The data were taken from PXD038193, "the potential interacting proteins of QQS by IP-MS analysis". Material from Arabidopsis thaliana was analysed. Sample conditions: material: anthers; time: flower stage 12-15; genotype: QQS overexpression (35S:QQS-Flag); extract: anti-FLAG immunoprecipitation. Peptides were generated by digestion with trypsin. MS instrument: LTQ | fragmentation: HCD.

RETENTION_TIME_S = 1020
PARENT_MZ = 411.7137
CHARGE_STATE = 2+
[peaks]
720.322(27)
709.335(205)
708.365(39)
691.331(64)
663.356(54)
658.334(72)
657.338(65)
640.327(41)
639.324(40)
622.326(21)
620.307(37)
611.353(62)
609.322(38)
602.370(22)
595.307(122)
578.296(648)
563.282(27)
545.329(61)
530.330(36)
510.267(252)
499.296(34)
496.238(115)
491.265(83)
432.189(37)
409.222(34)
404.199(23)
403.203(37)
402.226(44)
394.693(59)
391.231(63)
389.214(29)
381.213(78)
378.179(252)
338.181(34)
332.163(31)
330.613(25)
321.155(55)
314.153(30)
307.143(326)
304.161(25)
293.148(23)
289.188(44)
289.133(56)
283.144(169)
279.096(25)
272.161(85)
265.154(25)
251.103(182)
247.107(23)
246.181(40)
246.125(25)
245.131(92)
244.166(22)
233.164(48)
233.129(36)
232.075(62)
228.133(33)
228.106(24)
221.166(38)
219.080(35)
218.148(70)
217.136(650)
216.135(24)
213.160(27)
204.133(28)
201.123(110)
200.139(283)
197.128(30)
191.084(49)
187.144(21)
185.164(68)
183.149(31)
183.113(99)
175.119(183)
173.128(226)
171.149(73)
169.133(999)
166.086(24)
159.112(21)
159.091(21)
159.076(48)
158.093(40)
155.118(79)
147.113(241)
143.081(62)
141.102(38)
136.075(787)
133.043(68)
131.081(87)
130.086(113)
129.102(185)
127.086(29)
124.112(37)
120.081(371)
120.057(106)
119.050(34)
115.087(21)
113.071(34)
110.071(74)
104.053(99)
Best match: LMSLAC(+57.02)K
Match confidence: 0.99
Competing matches: none in contention
Precursor error: -1.3 ppm | Share of listed intensity explained: 33% | Bonds covered: 6 of 6 | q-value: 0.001 | Order not fixed by the main ion series: none
Fragment assignments: imm(M) (104.05); y1-H2O (129.10); y1-NH3 (130.09); imm(C(cam)) (133.04); y1 (147.11); a2 (217.14); b2 (245.13); int SLA (272.16); y2-H2O (289.13); y2 (307.14); b3-H2O (314.15); b3 (332.16); y3 (378.18); p-NH3++ (403.20); int SLAC(+57.02) (432.19); y4 (491.27); y5 (578.30); y6-H2O (691.33); y6 (709.34)